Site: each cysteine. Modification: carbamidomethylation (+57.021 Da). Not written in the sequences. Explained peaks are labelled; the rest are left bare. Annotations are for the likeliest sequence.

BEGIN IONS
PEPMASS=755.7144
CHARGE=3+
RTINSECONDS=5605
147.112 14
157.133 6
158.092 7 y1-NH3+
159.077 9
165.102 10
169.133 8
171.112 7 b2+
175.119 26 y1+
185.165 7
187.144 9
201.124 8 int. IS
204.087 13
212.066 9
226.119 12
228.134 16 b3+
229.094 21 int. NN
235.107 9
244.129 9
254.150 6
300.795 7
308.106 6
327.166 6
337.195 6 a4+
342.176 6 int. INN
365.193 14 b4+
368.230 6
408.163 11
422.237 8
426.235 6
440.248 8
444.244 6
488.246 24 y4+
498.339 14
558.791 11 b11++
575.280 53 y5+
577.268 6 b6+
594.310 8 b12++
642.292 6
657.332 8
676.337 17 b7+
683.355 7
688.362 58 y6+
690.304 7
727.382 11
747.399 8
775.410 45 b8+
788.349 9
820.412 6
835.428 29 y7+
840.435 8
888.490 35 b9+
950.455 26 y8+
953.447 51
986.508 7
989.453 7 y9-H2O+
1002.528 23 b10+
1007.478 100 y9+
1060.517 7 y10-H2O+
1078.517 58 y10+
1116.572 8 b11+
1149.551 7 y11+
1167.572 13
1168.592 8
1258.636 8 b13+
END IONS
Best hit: VAGHPDVVINNAAGN[Deamidated]FISPSER
Probability: 99%
Molecular formula: C98H153N29O33
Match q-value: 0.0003
Source protein: 2,4-dienoyl-CoA reductase [(3E)-enoyl-CoA-producing], mitochondrial (Decr1, Q64591)
Protein's organism: Rattus norvegicus

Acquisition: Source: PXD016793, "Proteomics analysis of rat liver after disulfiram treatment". The sample derives from Rattus norvegicus. Cleaved with trypsin. The instrument in this experiment was Q Exactive; ions were fragmented by HCD.